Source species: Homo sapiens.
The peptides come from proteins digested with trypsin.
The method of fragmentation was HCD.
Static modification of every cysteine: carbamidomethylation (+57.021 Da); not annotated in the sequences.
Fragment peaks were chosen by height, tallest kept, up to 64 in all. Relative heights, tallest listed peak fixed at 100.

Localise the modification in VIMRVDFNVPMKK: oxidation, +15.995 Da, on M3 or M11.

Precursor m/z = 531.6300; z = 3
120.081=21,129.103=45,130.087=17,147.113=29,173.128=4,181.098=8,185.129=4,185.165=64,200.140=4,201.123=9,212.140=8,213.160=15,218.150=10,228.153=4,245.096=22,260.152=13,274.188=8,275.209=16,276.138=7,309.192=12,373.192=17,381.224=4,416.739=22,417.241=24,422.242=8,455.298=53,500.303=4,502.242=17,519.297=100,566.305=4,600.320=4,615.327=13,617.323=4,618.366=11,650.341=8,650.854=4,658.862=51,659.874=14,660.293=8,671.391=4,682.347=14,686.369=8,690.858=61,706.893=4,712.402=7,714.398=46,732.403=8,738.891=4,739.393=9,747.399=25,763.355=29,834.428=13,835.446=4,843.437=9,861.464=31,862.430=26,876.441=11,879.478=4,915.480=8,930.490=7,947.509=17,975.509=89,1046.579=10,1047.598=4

Modified at M11: VIMRVDFNVPM[+15.9949]KK. Take y4 at 519.297, b6 at 714.398 and b8 at 975.509: this evidence fits M11 and not M3.

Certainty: 0.90
Peak annotations: 120.081 immonium F | 129.103 y1-H2O | 130.087 y1-NH3 | 147.113 y1 | 185.165 a2 | 213.160 b2 | 228.153 y4-CH4SO(2+) | 245.096 internal PM[+15.9949] | 260.152 y4(2+) | 275.209 y2 | 276.138 internal M[+15.9949]K | 373.192 internal PM[+15.9949]K | 422.242 y3 | 455.298 y4-CH4SO | 500.303 b4 | 502.242 internal MRVD | 519.297 y4 | 618.366 y5 | 658.862 y11-CH4SO(2+) | 682.347 y11-NH3(2+) | 690.858 y11(2+) | 714.398 b6 | 732.403 y6 | 738.891 y12-NH3(2+) | 747.399 y12(2+) | 861.464 b7 | 879.478 y7 | 947.509 a8 | 975.509 b8